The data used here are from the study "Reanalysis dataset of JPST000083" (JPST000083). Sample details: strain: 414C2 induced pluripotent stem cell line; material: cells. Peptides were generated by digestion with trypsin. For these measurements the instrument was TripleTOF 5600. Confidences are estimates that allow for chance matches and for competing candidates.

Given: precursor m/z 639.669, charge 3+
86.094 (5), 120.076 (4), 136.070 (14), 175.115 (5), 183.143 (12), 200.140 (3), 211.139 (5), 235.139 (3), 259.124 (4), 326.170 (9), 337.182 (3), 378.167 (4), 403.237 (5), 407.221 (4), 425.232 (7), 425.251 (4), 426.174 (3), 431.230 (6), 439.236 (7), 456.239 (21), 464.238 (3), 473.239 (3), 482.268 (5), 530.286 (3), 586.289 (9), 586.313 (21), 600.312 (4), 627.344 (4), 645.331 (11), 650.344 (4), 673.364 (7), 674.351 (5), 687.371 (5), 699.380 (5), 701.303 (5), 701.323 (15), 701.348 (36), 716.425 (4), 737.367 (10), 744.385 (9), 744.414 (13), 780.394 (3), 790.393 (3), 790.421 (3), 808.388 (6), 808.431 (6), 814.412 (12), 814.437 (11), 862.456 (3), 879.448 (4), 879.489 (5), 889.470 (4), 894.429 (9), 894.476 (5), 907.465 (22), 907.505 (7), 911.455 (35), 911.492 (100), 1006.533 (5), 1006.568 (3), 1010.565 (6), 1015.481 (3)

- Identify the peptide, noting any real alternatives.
  YGPIVDVYVPLDFYTR
ID confidence: 99%

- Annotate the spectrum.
  439.236 y3, 586.289 y4, 701.323 y5, 814.412 y6, 911.455 y7, 456.239 y7^2+, 431.230 b4, 645.331 b6, 744.385 b7, 907.465 b8, 1006.533 b9, 894.429 y7-NH3, 403.237 a4, 326.170 int(PLD), 378.167 int(DVY), 473.239 int(PLDF), 687.371 int(PIVDVY), 86.094 L/I immonium

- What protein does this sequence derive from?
  Serine/arginine-rich splicing factor 10 (SRSF10, O75494), residues 33 to 48.

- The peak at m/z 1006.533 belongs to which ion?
  The peak at m/z 1006.533 belongs to b9, i.e. the first 9 residues (YGPIVDVYV), charge 1+.